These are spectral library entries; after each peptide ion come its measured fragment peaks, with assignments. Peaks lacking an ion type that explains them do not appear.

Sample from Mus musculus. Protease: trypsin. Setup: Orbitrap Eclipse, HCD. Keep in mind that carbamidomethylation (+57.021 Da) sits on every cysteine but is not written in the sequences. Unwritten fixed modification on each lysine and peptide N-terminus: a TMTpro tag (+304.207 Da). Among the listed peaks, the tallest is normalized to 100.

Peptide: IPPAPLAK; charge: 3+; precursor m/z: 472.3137
add_peak(157.134, 3) [int. LA-28]  add_peak(183.149, 20) [int. PL-28]  add_peak(185.128, 1) [int. LA]
add_peak(195.113, 2) [int. PP]  add_peak(211.144, 7) [int. PL]  add_peak(266.150, 4) [int. PPA]
add_peak(282.181, 2) [int. APL]  add_peak(305.215, 14) [tag ion]  add_peak(366.751, 4) [y4^2]
add_peak(390.304, 17) [a1]  add_peak(418.299, 100) [b1]  add_peak(451.320, 37) [y1]
add_peak(515.351, 3) [b2]  add_peak(522.357, 61) [y2]  add_peak(635.441, 18) [y3]
add_peak(655.446, 2) [a4]  add_peak(683.441, 20) [b4]  add_peak(732.494, 8) [y4]
Conf.: 0.99